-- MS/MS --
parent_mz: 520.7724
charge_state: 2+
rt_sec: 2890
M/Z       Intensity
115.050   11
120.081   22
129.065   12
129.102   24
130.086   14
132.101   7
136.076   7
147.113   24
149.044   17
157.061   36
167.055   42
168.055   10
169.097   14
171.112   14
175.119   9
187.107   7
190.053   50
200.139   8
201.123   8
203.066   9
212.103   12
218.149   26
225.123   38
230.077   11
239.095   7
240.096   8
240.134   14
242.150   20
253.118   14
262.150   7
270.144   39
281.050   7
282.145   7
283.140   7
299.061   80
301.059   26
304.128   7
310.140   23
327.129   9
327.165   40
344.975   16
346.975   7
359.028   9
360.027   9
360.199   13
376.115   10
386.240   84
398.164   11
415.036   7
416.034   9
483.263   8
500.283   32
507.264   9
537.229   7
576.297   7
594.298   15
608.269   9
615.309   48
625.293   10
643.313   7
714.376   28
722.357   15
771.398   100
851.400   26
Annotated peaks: 147.113 (y1), 218.149 (y2), 386.240 (y4), 500.283 (y5), 615.309 (y6), 714.376 (y7), 771.398 (y8), 157.061 (b1), 270.144 (b2), 327.165 (b3), 129.102 (y1-H2O), 130.086 (y1-NH3), 200.139 (y2-H2O), 201.123 (y2-NH3), 253.118 (b2-NH3), 310.140 (b3-NH3), 129.065 (a1), 242.150 (a2), 169.097 (internal PA), 171.112 (internal IG), 212.103 (internal NP), 230.077 (internal DN), 240.134 (internal PAA), 283.140 (internal NPA), 327.129 (internal DNP), 398.164 (internal DNPA)
Top hit: [Acetyl]-NIGVDNPAAK, very strong
Molecular formula: C44H73N13O16; Precursor mass error: +0.4 ppm; Bond coverage: 8 of 9; Taxon: Homo sapiens; Measured neutral mass: 1039.530 Da

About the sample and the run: Organism(s): Homo sapiens. Enzymatic digestion was performed using trypsin. MS2 fragmentation method: HCD.